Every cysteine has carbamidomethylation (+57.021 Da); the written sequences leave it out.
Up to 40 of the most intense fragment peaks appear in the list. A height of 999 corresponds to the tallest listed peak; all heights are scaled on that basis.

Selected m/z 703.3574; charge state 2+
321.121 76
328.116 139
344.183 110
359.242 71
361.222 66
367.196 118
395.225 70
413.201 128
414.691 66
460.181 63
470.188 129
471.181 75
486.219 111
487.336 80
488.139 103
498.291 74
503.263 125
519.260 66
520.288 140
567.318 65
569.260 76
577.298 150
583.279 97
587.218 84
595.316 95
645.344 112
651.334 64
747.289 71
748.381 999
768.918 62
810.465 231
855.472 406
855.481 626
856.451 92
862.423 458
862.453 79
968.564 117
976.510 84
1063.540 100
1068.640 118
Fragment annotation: {"520.288": "y4", "651.334": "y5 +M", "748.381": "y6 +P", "862.423": "y7 +N", "344.183": "b3 +LET", "503.263": "y4-NH3", "413.201": "b4-H2O"}
Proposed peptides:
  LETSLNPMPTFR (confidence 90%)
Formula: C62H100N16O19S
Calculated monoisotopic mass: 1404.7071 Da
Mass error: -4.9 ppm
Intensity explained: 34%
Bonds covered: 5 of 11
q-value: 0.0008
Protein: Inositol phosphorylceramide synthase catalytic subunit aur1 (aur1, Q10142)
Protein's organism: Schizosaccharomyces pombe
Neutral mass: 1404.700 Da
Order not shown by the fragments: L1-T3, S4-L5, P9-R12

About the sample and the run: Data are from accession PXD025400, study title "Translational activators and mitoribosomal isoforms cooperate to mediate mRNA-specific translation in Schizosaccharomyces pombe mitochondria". Source organism: Schizosaccharomyces pombe 927. The sample: material: mitochondria; extract: anti-cMyc immunoprecipitate. Protease for the digest: trypsin. Run on timsTOF Pro.